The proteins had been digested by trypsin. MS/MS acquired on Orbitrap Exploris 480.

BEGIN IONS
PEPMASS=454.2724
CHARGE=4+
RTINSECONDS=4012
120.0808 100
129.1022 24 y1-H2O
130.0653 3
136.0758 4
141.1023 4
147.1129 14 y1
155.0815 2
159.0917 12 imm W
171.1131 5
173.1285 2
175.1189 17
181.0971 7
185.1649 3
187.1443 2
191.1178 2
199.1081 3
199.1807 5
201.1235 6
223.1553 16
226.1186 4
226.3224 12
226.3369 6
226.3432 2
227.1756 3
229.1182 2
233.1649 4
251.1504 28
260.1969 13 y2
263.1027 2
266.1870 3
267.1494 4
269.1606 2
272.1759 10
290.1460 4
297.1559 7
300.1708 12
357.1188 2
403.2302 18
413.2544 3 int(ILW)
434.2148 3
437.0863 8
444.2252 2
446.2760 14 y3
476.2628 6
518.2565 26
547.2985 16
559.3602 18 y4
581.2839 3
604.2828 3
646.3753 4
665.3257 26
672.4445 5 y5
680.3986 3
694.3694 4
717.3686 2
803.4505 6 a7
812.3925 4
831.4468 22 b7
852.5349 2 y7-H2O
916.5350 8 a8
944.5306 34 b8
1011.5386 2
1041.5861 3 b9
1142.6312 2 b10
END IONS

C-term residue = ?
K, lysine.

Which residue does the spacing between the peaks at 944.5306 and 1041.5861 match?
Spacing 97.0555 -> proline (P), residue mass 97.0528.

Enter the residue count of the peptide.
It contains 15 residues.

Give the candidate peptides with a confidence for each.
1. VKHDHTLIPTILWLK [0.99]
Looks chimeric with: HIPGAAFFDIDR (3+, m/z 453.57): y1 175.1189, b2 251.1504, y2 290.1460, y3 403.2302, b5 476.2628, y4 518.2565, b6 547.2985, y5 665.3257, b7 694.3694, y6 812.3925